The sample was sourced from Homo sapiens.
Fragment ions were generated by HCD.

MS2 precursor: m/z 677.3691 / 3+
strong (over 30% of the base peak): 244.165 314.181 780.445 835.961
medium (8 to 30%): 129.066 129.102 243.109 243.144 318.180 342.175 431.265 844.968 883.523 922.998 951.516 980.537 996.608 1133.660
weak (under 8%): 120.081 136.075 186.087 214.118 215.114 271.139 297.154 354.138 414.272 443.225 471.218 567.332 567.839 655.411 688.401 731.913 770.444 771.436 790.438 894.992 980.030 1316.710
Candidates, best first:
#1 AGGGVEPSLEHLLDIQGLPK [0.99]
Mods: none | Calculated monoisotopic mass: 2029.0844 Da | Error: +0.5 ppm | Backbone bonds with an ion: 15 of 19 | Precursor neutral mass: 2029.085 Da
Ion assignments:
  780.445 y14²⁺
  244.165 y2
  835.961 y15-H2O²⁺
  314.181 a5
  243.109 b4
  844.968 y15²⁺
  883.523 y8
  1133.660 y10
  129.102 y1-H2O
  951.516 y18²⁺
  342.175 b5
  129.066 b2
  996.608 y9
  922.998 y17²⁺
  655.411 y6
  271.139 GGGV internal
  770.444 y7
  414.272 y4
  186.087 b3
  771.436 y14-H2O²⁺
  567.839 y10²⁺ 13C
  731.913 y13²⁺
  215.114 a4
  443.225 a6
  980.030 y19²⁺
  471.218 b6
  567.332 y10²⁺
  688.401 y12²⁺
  214.118 GGV internal